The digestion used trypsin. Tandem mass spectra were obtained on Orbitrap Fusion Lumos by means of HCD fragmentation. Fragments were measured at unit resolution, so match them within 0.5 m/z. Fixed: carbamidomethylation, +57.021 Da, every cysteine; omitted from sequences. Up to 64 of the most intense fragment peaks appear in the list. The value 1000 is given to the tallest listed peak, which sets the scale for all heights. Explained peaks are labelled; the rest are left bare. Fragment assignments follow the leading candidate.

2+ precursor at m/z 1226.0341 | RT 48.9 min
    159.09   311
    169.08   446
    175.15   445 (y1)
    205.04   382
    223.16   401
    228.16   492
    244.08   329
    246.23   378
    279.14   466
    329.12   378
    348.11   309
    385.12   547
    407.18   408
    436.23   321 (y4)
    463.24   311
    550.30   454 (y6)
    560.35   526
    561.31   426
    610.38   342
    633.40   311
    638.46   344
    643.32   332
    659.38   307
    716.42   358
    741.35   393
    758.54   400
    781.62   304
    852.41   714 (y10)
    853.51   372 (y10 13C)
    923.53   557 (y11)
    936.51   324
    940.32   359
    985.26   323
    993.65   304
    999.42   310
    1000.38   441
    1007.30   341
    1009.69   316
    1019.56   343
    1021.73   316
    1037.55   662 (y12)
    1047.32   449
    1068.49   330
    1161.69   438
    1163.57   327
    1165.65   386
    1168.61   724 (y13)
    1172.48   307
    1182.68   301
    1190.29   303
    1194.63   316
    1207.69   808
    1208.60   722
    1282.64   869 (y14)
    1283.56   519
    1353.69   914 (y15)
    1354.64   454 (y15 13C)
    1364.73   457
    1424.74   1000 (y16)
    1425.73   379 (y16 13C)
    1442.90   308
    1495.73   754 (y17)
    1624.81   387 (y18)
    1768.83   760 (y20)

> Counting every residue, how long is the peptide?
The peptide has 25 residues.

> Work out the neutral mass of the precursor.
By the relation M = (m/z − 1.00728) × 2, M is 2450.054 Da.

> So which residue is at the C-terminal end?
The residue is arginine (R).

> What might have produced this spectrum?
IYDQYGSEAAANMNAGGGMGGFGGR
Reliability: 0.99
Close rivals: none